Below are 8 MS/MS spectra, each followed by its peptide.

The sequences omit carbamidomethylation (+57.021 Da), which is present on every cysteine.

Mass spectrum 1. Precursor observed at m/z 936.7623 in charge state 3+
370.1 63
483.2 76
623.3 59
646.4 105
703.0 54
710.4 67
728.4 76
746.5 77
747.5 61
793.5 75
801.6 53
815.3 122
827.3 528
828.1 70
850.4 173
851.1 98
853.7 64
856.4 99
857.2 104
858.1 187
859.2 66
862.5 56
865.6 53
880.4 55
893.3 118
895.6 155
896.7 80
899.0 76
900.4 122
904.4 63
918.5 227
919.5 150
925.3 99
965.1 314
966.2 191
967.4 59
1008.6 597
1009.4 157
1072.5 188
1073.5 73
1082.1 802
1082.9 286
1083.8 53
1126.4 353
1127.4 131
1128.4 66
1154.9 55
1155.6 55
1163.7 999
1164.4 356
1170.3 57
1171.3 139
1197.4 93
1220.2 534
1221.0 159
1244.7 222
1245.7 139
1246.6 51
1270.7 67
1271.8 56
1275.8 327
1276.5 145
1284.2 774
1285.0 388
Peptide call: IQQLYFSGNQNIENYHSTCSYNK - 90%
Fragment assignments: 1163.7 -> y(19)^2; 1082.1 -> y(18)^2; 1284.2 -> y(21)^2; 1008.6 -> y(17)^2; 1220.2 -> y(20)^2; 965.1 -> y(16)^2; 815.3 -> y(13)^2; 646.4 -> b(5); 856.4 -> y(21)^3; 483.2 -> b(4); 793.5 -> b(6); 370.1 -> b(3); 862.5 -> b(7)-H2O; 880.4 -> b(7)

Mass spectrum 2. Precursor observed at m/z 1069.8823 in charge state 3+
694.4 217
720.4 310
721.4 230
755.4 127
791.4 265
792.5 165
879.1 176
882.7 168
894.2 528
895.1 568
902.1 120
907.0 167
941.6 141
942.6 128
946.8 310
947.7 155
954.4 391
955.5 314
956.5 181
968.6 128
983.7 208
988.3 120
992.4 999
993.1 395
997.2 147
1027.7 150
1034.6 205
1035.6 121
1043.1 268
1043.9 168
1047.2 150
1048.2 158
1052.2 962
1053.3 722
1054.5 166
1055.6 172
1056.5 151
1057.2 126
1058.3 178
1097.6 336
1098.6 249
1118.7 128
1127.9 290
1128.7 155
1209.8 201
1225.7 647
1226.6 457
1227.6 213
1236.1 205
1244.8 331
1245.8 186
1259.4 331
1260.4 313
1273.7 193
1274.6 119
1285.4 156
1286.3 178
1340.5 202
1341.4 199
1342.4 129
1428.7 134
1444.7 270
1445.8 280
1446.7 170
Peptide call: LRAETALADGVQPNLDVGNGYVYAPELSFK - 90%
Fragment assignments: 992.4 -> y(18)^2; 1225.7 -> b(12); 1226.6 -> b(12) M+1; 954.4 -> y(8); 1097.6 -> b(11); 1244.8 -> b(24)^2; 720.4 -> y(6); 1127.9 -> b(22)^2; 1445.8 -> y(13) M+1; 1444.7 -> y(13); 791.4 -> y(7); 1098.6 -> b(11) M+1; 694.4 -> y(12)^2; 1273.7 -> y(11); 882.7 -> b(17)^2; 792.5 -> y(7) M+1; 941.6 -> b(9); 1118.7 -> b(22)-H2O^2; 755.4 -> b(7); 902.1 -> b(18)-H2O^2; 1274.6 -> y(11) M+1

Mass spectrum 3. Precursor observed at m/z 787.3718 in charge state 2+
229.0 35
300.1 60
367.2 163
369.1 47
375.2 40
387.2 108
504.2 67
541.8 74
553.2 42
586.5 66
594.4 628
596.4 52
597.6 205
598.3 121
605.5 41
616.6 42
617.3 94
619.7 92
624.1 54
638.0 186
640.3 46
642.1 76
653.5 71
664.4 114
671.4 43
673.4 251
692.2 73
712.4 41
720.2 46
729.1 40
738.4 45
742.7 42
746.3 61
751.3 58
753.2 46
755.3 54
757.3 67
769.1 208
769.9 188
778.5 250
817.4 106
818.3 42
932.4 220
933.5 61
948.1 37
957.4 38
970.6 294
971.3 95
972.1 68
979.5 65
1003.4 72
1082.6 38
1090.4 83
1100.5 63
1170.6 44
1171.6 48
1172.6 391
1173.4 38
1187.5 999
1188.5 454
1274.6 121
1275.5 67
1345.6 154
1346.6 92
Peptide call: VEASPSADAELEEAR - 99%
Fragment assignments: 1187.5 -> y(11); 594.4 -> y(11)^2; 1188.5 -> y(11) M+1; 673.4 -> y(13)^2; 778.5 -> parent-H2O^2; 932.4 -> y(8); 638.0 -> y(12)^2; 1345.6 -> y(13); 1274.6 -> y(12); 664.4 -> y(13)-H2O^2; 387.2 -> b(4); 817.4 -> y(7); 617.3 -> y(5); 1346.6 -> y(13) M+1; 1090.4 -> y(10); 642.1 -> b(7); 1003.4 -> y(9); 504.2 -> y(4); 1275.5 -> y(12) M+1; 757.3 -> b(8); 746.3 -> y(6); 933.5 -> y(8) M+1; 300.1 -> b(3); 1171.6 -> a(12); 369.1 -> b(4)-H2O; 553.2 -> b(6)-H2O; 818.3 -> y(7) M+1; 375.2 -> y(3); 957.4 -> b(10)

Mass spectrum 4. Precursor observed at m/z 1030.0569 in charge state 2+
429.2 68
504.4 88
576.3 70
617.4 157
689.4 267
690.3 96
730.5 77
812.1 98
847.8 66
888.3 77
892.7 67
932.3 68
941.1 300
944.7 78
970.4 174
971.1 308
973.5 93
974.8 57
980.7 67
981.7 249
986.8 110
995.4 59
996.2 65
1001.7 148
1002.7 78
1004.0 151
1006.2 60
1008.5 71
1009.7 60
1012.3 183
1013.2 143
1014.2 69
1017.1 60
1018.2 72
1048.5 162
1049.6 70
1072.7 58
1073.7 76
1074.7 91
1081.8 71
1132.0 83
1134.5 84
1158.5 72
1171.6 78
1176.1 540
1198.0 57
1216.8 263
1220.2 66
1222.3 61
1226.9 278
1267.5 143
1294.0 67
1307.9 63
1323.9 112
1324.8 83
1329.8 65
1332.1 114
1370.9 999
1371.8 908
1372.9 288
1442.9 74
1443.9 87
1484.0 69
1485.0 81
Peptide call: GLEEFIPSLETLILTNNR - 99%
Fragment assignments: 1370.9 -> y(12); 1371.8 -> y(12) M+1; 689.4 -> b(6); 1216.8 -> b(11); 617.4 -> y(5); 1001.7 -> y(17)^2; 690.3 -> b(6) M+1; 504.4 -> y(4); 944.7 -> y(8); 730.5 -> y(6); 1073.7 -> y(9); 1442.9 -> b(13); 576.3 -> b(5); 1484.0 -> y(13); 429.2 -> b(4); 1329.8 -> b(12)

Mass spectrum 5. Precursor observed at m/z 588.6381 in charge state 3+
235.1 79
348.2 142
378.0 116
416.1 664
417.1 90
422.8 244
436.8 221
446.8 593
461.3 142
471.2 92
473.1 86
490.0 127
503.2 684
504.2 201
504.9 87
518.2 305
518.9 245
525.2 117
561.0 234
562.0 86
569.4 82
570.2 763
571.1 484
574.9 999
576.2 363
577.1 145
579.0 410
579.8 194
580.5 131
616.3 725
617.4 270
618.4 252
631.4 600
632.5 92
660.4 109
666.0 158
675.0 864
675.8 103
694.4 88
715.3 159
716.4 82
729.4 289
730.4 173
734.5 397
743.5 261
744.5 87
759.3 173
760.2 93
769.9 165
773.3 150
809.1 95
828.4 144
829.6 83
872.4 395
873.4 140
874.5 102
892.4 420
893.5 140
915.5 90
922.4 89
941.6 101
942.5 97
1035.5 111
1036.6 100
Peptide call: ICRDDLVYILSGPDK - 99%
Fragment assignments: 574.9 -> b(9)^2; 675.0 -> b(11)^2; 616.3 -> y(6); 503.2 -> y(5); 416.1 -> y(4); 631.4 -> b(10)^2; 446.8 -> y(8)^2; 892.4 -> y(8); 872.4 -> b(7); 518.2 -> b(8)^2; 729.4 -> y(7); 617.4 -> y(6) M+1; 436.8 -> b(7)^2; 504.2 -> y(5) M+1; 730.4 -> y(7) M+1; 666.0 -> b(11)-H2O^2; 773.3 -> b(6); 873.4 -> b(7) M+1; 893.5 -> y(8) M+1; 1035.5 -> b(8); 417.1 -> y(4) M+1; 694.4 -> b(12)-H2O^2

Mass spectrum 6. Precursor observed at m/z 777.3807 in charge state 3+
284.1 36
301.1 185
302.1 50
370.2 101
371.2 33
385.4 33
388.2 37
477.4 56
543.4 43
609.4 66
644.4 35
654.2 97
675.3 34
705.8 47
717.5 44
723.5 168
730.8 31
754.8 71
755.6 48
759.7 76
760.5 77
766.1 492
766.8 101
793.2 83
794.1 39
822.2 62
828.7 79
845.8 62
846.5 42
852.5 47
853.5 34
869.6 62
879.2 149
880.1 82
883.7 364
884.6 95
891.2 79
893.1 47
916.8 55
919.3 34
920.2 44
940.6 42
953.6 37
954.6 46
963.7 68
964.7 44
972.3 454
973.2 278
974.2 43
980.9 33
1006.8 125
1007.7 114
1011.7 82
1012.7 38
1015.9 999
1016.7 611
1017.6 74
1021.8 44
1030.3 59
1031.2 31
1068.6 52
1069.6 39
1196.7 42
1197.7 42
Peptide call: YHSWTFVNVQDTGSVSHLPR - 99%
Fragment assignments: 1015.9 -> y(18)^2; 972.3 -> y(17)^2; 301.1 -> b(2); 723.5 -> y(19)^3; 879.2 -> y(16)^2; 1006.8 -> y(18)-H2O^2 or y(18)-NH3^2; 370.2 -> b(3)-H2O; 609.4 -> y(5); 1068.6 -> y(10); 1196.7 -> y(11); 1069.6 -> y(10) M+1; 953.6 -> y(9); 388.2 -> b(3); 675.3 -> b(5); 371.2 -> b(3)-H2O M+1; 385.4 -> y(3)

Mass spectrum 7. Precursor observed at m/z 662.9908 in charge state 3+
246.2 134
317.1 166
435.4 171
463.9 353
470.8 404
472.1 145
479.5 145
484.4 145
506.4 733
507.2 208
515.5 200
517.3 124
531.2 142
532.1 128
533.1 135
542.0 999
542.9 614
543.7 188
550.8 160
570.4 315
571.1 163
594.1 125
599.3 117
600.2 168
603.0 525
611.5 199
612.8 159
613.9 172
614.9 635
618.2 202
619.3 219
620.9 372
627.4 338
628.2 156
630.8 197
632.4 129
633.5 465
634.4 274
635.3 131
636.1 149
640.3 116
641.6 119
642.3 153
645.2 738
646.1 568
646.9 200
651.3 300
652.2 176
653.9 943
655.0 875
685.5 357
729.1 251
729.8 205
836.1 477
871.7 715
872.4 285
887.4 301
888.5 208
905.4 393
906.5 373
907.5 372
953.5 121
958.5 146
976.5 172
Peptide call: RAAAAAADGGGAAAGTESDVAAR - 99%
Fragment assignments: 542.0 -> b(14)^2; 645.2 -> y(15)^2; 506.4 -> b(13)^2; 871.7 -> b(21)^2; 836.1 -> b(20)^2; 470.8 -> b(12)^2; 905.4 -> y(9); 620.9 -> b(16)^2; 685.5 -> b(17)^2; 570.4 -> b(15)^2; 729.1 -> b(18)^2; 618.2 -> y(6); 976.5 -> y(10); 435.4 -> b(11)^2; 600.2 -> y(6)-H2O; 317.1 -> y(3); 958.5 -> y(10)-H2O; 531.2 -> y(5); 246.2 -> y(2)

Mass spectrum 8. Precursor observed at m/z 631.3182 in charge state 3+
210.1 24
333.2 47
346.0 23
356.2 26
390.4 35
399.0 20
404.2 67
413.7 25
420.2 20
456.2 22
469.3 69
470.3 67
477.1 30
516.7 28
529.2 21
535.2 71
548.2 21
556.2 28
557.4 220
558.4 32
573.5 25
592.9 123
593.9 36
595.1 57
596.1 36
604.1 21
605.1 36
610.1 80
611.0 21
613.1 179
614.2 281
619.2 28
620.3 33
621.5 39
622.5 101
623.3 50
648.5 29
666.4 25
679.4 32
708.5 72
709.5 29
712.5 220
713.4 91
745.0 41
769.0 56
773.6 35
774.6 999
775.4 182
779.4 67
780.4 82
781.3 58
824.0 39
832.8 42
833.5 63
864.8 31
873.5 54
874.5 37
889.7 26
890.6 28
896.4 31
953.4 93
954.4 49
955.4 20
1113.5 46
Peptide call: LNKLPAAACGDM[+15.9949]VMASVK - 95%
Fragment assignments: 557.4 -> y(10)^2; 712.5 -> y(14)^2; 592.9 -> y(11)^2; 953.4 -> y(9); 780.4 -> b(15)^2; 708.5 -> b(7); 535.2 -> y(5); 469.3 -> b(4); 779.4 -> b(8); 404.2 -> y(4); 873.5 -> b(17)^2; 954.4 -> y(9) M+1; 333.2 -> y(3); 1113.5 -> y(10); 745.0 -> b(14)^2; 620.3 -> b(6)-NH3; 679.4 -> b(13)^2; 896.4 -> y(8); 477.1 -> y(9)^2; 709.5 -> b(7) M+1; 556.2 -> b(11)^2; 356.2 -> b(3); 210.1 -> b(2)-H2O

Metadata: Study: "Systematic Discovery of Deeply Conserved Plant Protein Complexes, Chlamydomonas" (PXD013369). This sample is of Chlamydomonas reinhardtii origin. Digest: trypsin. Fragment masses are of low resolution, good to about 0.5 m/z.